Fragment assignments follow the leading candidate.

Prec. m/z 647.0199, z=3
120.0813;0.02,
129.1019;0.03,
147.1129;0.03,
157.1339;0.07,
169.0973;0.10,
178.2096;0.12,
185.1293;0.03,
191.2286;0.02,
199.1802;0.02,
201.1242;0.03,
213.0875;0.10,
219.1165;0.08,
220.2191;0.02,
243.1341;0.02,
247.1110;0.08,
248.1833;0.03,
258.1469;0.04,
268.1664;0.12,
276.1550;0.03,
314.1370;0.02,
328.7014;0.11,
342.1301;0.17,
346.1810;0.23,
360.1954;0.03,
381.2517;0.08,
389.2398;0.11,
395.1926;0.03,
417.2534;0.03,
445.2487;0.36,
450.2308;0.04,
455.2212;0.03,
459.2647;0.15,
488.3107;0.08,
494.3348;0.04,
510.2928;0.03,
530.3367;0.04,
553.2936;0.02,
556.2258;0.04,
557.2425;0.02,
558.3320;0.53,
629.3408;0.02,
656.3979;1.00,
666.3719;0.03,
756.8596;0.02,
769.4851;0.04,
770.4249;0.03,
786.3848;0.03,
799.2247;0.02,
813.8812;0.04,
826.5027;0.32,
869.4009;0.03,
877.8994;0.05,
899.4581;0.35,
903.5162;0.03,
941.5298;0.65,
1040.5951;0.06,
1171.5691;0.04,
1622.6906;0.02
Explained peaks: 129.1019 -> y1-H2O | 147.1129 -> y1 | 169.0973 -> internal PA | 213.0875 -> internal PD | 219.1165 -> a2 | 243.1341 -> internal LE | 247.1110 -> b2 | 258.1469 -> y2-H2O | 268.1664 -> internal GLP | 276.1550 -> y2 | 328.7014 -> y6++ | 342.1301 -> internal PDE | 346.1810 -> b3 | 381.2517 -> b4-CH4SO | 389.2398 -> y3 | 417.2534 -> a4 | 445.2487 -> b4 | 488.3107 -> y4 | 494.3348 -> b5-CH4SO | 510.2928 -> internal PAVLE | 530.3367 -> a5 | 556.2258 -> internal PDEVD | 558.3320 -> b5 | 656.3979 -> y6 | 769.4851 -> y7 | 826.5027 -> y8 | 899.4581 -> b8 | 941.5298 -> y9 | 1040.5951 -> y10
Top candidate: M(+15.99)VVVLPDEVDGLPAVLEK, probability 99%
PTMs: oxidation on M1; Molecular formula: C87H147N19O28S; Calculated monoisotopic mass: 1938.0384 Da; Precursor error: -0.3 ppm; Share of listed intensity explained: 82%; Bonds covered: 13 of 17; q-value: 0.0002; Protein: Antichymotrypsin-1-like isoform X6 (LOC113502733, A0A7E5WHV3); Position in protein: 253-270; Organism: Trichoplusia ni; Stretches of unproven order: M1-V2, P6-E8, P13-A14

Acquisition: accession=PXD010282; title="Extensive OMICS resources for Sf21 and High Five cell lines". Species in the dataset: Spodoptera frugiperda and Trichoplusia ni. Conditions of this sample: strain: High Five; material: cells; extract: tryptic peptides, high pH reversed-phase prefractionated; method: MaxQuant Andromeda peak list, HCD FTMS. Digestion enzyme: trypsin. Processing: isotope clusters collapsed and converted to charge 1; other peaks left as measured.